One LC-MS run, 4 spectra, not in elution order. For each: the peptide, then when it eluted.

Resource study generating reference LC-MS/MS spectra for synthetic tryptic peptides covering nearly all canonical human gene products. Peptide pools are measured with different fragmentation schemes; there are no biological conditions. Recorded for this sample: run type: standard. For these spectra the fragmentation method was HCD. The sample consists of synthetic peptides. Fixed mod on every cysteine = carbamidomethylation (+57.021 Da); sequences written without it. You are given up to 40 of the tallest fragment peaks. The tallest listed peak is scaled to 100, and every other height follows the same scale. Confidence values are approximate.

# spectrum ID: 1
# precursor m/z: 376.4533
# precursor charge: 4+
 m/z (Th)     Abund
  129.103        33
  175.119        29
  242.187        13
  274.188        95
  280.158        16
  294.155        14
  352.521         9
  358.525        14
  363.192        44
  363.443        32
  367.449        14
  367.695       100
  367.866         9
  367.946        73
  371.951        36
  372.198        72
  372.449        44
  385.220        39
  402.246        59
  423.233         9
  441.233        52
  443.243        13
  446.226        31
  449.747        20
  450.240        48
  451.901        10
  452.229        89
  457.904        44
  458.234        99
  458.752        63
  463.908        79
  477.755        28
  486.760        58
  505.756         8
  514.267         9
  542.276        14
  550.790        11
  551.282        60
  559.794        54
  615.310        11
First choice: LKESEARASEQVR
Confidence: very strong
Fragment annotation:
175.119	y1
242.187	b2
274.188	y2
294.155	b5 2+
371.951	parent-H2O 4+
372.198	parent-NH3 4+
372.449	parent-NH3 4+ isotope
385.220	y3-NH3
402.246	y3
423.233	y7 2+
441.233	b4-NH3
443.243	b8 2+
449.747	y8-H2O 2+
450.240	y8-NH3 2+
458.752	y8 2+
463.908	y12 3+
477.755	b9-H2O 2+
486.760	b9 2+
514.267	y4-NH3
542.276	b10-H2O 2+
551.282	b10 2+
615.310	b11 2+
Elution time: 13.0 minutes

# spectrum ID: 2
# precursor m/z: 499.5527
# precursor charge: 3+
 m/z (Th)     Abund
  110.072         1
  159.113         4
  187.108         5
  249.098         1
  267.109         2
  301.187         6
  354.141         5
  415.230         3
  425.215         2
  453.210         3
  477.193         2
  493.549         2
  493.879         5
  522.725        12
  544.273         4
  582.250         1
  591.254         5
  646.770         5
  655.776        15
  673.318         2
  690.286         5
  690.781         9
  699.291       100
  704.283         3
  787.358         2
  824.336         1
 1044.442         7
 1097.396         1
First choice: VSEHPCNEENPGK
Confidence: very strong
Fragment annotation:
110.072	imm(H)
159.113	a2
187.108	b2
249.098	internal-EH-H2O
267.109	internal-EH
301.187	y3
354.141	internal-SEH
415.230	y4
425.215	a4
453.210	b4
477.193	b8 2+
493.549	parent-H2O 3+
493.879	parent-NH3 3+
522.725	y9 2+
544.273	y5
582.250	y10-H2O 2+
591.254	y10 2+
646.770	y11-H2O 2+
655.776	y11 2+
673.318	y6
690.286	y12-H2O 2+
690.781	y12-NH3 2+
699.291	y12 2+
787.358	y7
824.336	b7
1044.442	y9
Elution time: 11.6 minutes

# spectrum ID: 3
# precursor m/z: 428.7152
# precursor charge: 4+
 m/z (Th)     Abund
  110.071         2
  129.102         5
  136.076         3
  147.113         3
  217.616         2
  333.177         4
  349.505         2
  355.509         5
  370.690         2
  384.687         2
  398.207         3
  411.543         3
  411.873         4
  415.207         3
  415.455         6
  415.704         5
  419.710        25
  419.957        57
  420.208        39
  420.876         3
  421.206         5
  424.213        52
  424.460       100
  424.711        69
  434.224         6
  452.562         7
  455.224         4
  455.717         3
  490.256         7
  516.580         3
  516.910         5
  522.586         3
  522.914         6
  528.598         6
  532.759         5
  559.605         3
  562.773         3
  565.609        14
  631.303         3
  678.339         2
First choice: QDLYKHQIDHTGEK
Confidence: very strong
Fragment annotation:
110.071	imm(H)
129.102	y1-H2O
136.076	imm(Y)
147.113	y1
217.616	y4 2+
333.177	y3
355.509	y9 3+
384.687	b6-NH3 2+
398.207	y10 3+
424.213	parent-H2O 4+
424.460	parent-NH3 4+
424.711	parent-NH3 4+ isotope
434.224	y4
452.562	y11 3+
455.224	y8-H2O 2+
455.717	y8-NH3 2+
490.256	y12 3+
522.586	b13 3+
528.598	y13 3+
532.759	y9 2+
562.773	b9-NH3 2+
631.303	b5-NH3
678.339	y11 2+
Elution time: 15.3 minutes

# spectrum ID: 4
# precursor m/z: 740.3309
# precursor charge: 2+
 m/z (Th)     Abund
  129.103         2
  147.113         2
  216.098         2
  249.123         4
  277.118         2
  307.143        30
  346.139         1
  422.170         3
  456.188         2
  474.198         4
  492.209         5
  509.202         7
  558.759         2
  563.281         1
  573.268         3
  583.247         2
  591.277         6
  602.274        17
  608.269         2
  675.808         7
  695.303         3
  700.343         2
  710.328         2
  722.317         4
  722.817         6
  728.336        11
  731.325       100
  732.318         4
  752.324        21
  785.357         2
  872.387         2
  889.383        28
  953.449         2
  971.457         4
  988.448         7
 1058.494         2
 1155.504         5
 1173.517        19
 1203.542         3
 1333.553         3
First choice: EFSQVHGSVSDCK
Confidence: very strong
Fragment annotation:
129.103	y1-H2O
147.113	y1
216.098	internal-SQ
249.123	a2
277.118	b2
307.143	y2
346.139	b3-H2O
422.170	y3
474.198	b4-H2O
492.209	b4
509.202	y4
558.759	y10 2+
563.281	a5
573.268	b5-H2O
591.277	b5
602.274	y11 2+
608.269	y5
675.808	y12 2+
695.303	y6
700.343	a6
710.328	b6-H2O
728.336	b6
731.325	parent-H2O 2+
752.324	y7
785.357	b7
872.387	b8
889.383	y8
953.449	b9-H2O
971.457	b9
988.448	y9
1058.494	b10
1155.504	b11-H2O
1173.517	b11
1203.542	y11
1333.553	b12
Elution time: 18.4 minutes